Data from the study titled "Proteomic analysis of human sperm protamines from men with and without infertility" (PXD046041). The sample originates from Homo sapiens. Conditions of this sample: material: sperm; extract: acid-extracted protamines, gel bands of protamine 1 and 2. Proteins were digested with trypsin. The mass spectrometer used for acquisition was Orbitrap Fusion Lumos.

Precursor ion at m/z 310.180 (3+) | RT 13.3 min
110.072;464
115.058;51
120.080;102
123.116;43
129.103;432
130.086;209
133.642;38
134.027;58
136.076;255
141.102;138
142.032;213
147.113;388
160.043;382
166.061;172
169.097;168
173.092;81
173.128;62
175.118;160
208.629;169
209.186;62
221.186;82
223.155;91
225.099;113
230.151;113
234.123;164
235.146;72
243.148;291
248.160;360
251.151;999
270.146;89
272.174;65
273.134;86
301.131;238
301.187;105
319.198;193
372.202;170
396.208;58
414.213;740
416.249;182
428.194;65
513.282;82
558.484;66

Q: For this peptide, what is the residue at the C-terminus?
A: Residue: lysine (K).

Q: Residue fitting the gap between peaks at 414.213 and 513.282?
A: They sit 99.069 apart, and that matches valine (V) (residue mass 99.068).

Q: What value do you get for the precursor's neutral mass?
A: It is 927.518 Da, since (m/z − 1.00728) × 3 gives that value.

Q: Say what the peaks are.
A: 147.113 -> y1 +K, 248.160 -> y2 +T, 319.198 -> y3 +A, 416.249 -> y4 +P, 208.629 -> y4^2, 251.151 -> b2 +LH, 414.213 -> b3 +Y, 513.282 -> b4 +V, 129.103 -> y1-H2O, 130.086 -> y1-NH3, 230.151 -> y2-H2O, 301.187 -> y3-H2O, 223.155 -> a2, 141.102 -> internal PA-CO, 169.097 -> internal PA, 173.092 -> internal AT, 270.146 -> internal PAT, 273.134 -> internal HY-CO, 301.131 -> internal HY, 110.072 -> imm H, 136.076 -> imm Y

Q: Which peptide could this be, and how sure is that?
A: LHYVPATK (prob. 99%)